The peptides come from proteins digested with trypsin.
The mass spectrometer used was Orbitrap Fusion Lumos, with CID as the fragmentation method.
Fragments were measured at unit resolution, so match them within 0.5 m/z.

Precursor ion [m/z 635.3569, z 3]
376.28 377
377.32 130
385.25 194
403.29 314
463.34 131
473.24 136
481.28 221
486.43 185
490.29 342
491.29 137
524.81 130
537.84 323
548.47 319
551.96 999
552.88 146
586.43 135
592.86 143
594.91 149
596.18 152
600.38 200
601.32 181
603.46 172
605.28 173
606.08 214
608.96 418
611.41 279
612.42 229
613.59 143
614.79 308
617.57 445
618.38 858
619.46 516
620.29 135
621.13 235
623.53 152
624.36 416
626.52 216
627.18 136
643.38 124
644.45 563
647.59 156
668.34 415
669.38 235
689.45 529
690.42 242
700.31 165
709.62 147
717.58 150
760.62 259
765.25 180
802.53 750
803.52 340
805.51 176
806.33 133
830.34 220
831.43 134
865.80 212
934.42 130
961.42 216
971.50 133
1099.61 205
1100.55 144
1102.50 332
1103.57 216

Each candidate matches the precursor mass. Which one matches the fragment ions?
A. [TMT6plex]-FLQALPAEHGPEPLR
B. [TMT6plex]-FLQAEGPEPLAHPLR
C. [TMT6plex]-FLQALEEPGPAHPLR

Choice A ([TMT6plex]-FLQALPAEHGPEPLR). A count of matched b and y ions gives 18 for A, 10 for B and 13 for C.

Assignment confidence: high
Fragment ions: 385.25 y3, 403.29 y7 2+, 490.29 b2, 491.29 b2 iso1, 551.96 y10 2+, 600.38 b3-H2O, 611.41 y5, 618.38 b3, 647.59 b10 2+, 668.34 y6, 669.38 y6 iso1, 689.45 b4, 690.42 b4 iso1, 760.62 b12 2+, 802.53 b5, 803.52 b5 iso1, 805.51 y7, 865.80 b14 2+, 934.42 y8, 1099.61 b8, 1100.55 b8 iso1, 1102.50 y10, 1103.57 y10 iso1